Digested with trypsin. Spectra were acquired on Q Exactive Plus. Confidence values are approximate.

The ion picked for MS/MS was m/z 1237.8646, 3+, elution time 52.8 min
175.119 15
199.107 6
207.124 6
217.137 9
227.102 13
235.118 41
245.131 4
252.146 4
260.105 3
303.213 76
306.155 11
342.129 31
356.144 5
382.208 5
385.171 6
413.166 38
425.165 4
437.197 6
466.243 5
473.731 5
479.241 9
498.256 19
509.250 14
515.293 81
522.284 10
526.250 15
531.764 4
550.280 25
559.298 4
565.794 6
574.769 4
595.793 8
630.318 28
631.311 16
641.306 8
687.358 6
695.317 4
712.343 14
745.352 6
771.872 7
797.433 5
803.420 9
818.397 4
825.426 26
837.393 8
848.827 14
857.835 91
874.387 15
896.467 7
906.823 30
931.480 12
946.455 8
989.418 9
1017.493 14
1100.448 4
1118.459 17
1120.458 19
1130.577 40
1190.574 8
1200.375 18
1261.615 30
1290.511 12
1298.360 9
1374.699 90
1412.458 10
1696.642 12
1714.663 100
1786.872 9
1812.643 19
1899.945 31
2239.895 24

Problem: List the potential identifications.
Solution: MLPHAPGVQMQAIPEDAIPEES(+79.97)GDEDEDDPDKR
Posterior probability: 0.99
Lower-ranked matches: none

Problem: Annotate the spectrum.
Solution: 1714.663 [y15-H3PO4], 857.835 [y15-H3PO4^2], 1374.699 [b13], 515.293 [y4], 303.213 [y2], 235.118 [int. PH], 413.166 [int. PEDA], 342.129 [int. PED], 1899.945 [b18], 906.823 [y15^2], 1261.615 [b12], 630.318 [y5], 550.280 [b5], 2239.895 [y20-H3PO4], 1812.643 [y15], 1120.458 [y20-H3PO4^2], 1118.459 [y9], 631.311 [b12^2], 874.387 [y7], 526.250 [int. PEDAI], 175.119 [y1], 227.102 [int. PE], 1290.511 [y11], 931.480 [b9], 306.155 [int. PHA], 522.284 [a5], 479.241 [b4], 1786.872 [b17], 217.137 [a2], 989.418 [y8], 803.420 [b8], 595.793 [b11^2], 1190.574 [b11], 641.306 [int. PGVQMQ], 745.352 [y6], 207.124 [int. PH-CO], 199.107 [int. PE-CO], 356.144 [int. PEE], 466.243 [b9^2], 382.208 [int. PGVQ], 1100.448 [y9-H2O], 559.298 [int. PHAPGV], 245.131 [b2], 531.764 [b10^2], 260.105 [int. QM]

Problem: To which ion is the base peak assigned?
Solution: m/z 1714.663 is assigned as y15-H3PO4, that is, the last 15 residues (PEESGDEDEDDPDKR), charge 1+ after loss of phosphoric acid.

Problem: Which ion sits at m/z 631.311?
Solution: It is b12^2 at m/z 631.311: the first 12 residues (MLPHAPGVQMQA), charge 2+.

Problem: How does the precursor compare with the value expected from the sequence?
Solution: Calc. m/z 1237.8657, error -0.9 ppm.